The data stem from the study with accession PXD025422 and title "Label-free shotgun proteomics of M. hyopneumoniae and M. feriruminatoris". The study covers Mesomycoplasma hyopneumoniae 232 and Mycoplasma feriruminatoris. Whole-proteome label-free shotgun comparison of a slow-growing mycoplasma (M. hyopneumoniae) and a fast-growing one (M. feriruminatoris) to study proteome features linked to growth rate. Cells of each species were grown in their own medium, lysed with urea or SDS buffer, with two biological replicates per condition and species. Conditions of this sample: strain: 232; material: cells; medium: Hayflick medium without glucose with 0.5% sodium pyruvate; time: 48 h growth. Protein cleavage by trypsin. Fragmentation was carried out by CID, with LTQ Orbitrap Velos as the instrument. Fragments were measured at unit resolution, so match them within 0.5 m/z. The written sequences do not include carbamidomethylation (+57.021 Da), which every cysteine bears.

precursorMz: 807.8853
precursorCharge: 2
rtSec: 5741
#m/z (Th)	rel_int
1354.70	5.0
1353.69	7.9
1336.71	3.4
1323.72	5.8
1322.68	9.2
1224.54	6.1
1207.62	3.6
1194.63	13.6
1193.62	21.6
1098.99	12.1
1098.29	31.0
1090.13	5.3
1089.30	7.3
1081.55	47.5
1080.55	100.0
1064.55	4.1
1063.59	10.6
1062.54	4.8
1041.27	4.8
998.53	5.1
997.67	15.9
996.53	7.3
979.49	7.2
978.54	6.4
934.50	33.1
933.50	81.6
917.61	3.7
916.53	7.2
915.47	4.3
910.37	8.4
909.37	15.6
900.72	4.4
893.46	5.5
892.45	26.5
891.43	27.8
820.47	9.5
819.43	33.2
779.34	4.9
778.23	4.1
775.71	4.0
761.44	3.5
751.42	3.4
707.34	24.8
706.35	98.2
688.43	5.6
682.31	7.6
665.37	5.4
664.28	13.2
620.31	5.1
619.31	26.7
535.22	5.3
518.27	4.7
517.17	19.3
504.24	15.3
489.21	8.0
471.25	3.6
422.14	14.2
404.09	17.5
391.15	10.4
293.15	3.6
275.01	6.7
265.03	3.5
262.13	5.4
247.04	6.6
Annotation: 262.13 (y2); 265.03 (a2); 275.01 (b2-H2O); 293.15 (b2); 391.15 (y3); 404.09 (b3-H2O); 422.14 (b3); 504.24 (y4); 517.17 (b4-H2O); 518.27 (b4-H2O 13C); 535.22 (b4); 619.31 (y5); 620.31 (y5 13C); 664.28 (b5-H2O); 665.37 (b5-H2O 13C); 682.31 (b5); 688.43 (y6-H2O); 706.35 (y6); 707.34 (y6 13C); 779.34 (b6-NH3); 819.43 (y7); 820.47 (y7 13C); 891.43 (b7-H2O); 909.37 (b7); 910.37 (b7 13C); 915.47 (y8-H2O); 916.53 (y8-NH3); 917.61 (y8-NH3 13C); 933.50 (y8); 934.50 (y8 13C); 978.54 (b8-H2O); 979.49 (b8-NH3); 996.53 (b8); 1062.54 (y9-H2O); 1063.59 (y9-NH3); 1064.55 (y9-NH3 13C); 1080.55 (y9); 1081.55 (y9 13C); 1193.62 (y10); 1194.63 (y10 13C); 1207.62 (b10-NH3); 1224.54 (b10); 1322.68 (y11); 1323.72 (y11 13C); 1336.71 (b11-NH3); 1353.69 (b11); 1354.70 (b11 13C)
Proposed sequence: EYEIFNLSDLESR, probability 0.50; alternatively EYEIFNISDLESR, probability 0.50
Mass alone cannot separate the I and L versions.
Precursor neutral mass: 1613.756 Da